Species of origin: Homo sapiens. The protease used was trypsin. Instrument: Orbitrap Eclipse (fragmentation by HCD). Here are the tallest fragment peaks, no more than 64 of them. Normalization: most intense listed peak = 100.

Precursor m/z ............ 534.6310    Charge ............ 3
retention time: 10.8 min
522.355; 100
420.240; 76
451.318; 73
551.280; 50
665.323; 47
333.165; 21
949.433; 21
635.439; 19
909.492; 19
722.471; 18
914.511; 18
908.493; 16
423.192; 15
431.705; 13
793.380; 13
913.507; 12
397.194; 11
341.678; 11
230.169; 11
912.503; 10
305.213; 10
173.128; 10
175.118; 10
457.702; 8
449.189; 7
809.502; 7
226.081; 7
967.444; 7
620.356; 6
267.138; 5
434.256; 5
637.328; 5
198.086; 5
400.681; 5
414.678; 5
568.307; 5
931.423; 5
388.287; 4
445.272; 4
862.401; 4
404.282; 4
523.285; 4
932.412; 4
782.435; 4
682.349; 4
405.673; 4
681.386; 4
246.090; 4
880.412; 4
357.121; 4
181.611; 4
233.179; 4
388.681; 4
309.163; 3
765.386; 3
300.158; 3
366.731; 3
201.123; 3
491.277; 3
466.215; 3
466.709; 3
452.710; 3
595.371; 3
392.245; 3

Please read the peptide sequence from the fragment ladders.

The precursor is at m/z 534.6310, its charge is 3+, and its neutral mass is 1600.871 Da.

y ions: C-terminus first, starting mass water plus a proton (19.018):
y1 451.318: +432.300 = K(+304.21)
y2 522.355: +71.037 = A
y3 635.439: +113.084 = L/I
y4 722.471: +87.032 = S
y5 809.502: +87.031 = S
Spacing between the final y ion and MH+: 792.38 = an unread stretch

b ions in order from the N-terminus, measured from a proton (1.007):
b1 420.240: +419.233 = D with the terminal +304.21
b2 551.280: +131.040 = M
b3 665.323: +114.043 = N
b4 793.380: +128.057 = Q
b5 880.412: +87.032 = S
b6 967.444: +87.032 = S
Interval from the last b ion to the full peptide (MH+ less H2O): 616.42 = an unread stretch

Assigned peptide (+304.21)-DMNQSSLAK(+304.21), theoretical mass 1600.874 Da. Note that the steps do not separate L from I.

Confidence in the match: 0.99
Annotation:
- 173.128: int SL-CO
- 201.123: int SL
- 246.090: int MN
- 305.213: intact tag
- 392.245: a1
- 420.240: b1
- 451.318: y1
- 522.355: y2
- 523.285: a2
- 551.280: b2
- 635.439: y3
- 637.328: a3
- 665.323: b3
- 722.471: y4
- 765.386: a4
- 793.380: b4
- 809.502: y5
- 862.401: b5-H2O
- 880.412: b5
- 949.433: b6-H2O
- 967.444: b6